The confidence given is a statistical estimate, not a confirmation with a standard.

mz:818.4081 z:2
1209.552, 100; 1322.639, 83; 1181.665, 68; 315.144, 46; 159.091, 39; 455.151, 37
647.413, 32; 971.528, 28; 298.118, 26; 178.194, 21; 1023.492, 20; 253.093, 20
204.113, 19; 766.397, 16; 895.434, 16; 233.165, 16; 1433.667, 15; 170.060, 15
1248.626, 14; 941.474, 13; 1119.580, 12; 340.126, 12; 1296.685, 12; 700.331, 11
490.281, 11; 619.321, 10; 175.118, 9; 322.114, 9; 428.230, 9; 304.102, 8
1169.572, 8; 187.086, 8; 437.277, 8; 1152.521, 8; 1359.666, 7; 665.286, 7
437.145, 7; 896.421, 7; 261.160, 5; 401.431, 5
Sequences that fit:
#1 DSHDPLPSWAELLR (highly likely, 90%)
PTMs: none
Elemental formula: C73H110N20O23
Monoisotopic mass: 1634.8053 Da
Error: -2.2 ppm
Share of listed intensity explained: 28%
Backbone bonds with an ion: 4 of 13
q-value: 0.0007
Source protein: Pre-B-cell leukemia transcription factor-interacting protein 1 (PBXIP1, Q96AQ6)
Neutral mass: 1634.802 Da
Fragment annotation: 159.091 (imm. W), 175.118 (y1), 322.114 (b3-H2O), 340.126 (b3), 437.145 (b4-H2O), 455.151 (b4), 665.286 (b6), 971.528 (y8), 1181.665 (y10), 1296.685 (y11)

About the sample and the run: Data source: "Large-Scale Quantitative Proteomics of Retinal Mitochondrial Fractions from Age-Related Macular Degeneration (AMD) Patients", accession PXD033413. Source species: Homo sapiens. Recorded for this sample: material: retinal pigment epithelium, organelle-enriched fraction; clinical group: no AMD (Minnesota Grading System stage 1). Proteins were digested with trypsin. The data come from Orbitrap Fusion Lumos.